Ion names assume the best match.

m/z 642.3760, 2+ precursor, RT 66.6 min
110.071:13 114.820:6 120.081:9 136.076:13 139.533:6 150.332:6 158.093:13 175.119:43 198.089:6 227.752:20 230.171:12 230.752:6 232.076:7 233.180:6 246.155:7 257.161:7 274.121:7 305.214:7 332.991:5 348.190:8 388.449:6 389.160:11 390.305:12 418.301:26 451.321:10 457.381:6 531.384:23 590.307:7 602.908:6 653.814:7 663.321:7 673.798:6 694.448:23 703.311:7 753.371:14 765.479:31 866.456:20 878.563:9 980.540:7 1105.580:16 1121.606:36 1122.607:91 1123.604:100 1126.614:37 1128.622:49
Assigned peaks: {"136.076": "immonium Y", "158.093": "y1-NH3", "175.119": "y1", "246.155": "y2", "305.214": "cleaved tag", "348.190": "LYA internal", "389.160": "y3-NH3", "390.305": "a1", "418.301": "b1", "531.384": "b2", "590.307": "y5", "694.448": "b3", "753.371": "y6", "765.479": "b4", "866.456": "y7", "878.563": "b5"}
Suggested sequence: [TMTpro]-LLYALC[Carbamidomethyl]AR
Chance of being right: 99%
Modifications: a TMTpro tag on the N-terminus and carbamidomethylation on C6
Chemical formula: C52[13C]7H99N13[15N]2O14S
Theoretical neutral mass: 1282.7392 Da
Intensity explained: 34%
Bonds covered: 7 of 7
Protein match: Fanconi anemia core complex-associated protein 100 (FAAP100, Q0VG06)
Location: 75-82
Taxon: Homo sapiens

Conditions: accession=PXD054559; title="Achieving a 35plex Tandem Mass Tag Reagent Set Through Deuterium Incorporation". The sample was taken from Homo sapiens. Sample details: material: cells. The digestion used trypsin. Fragmentation | HCD.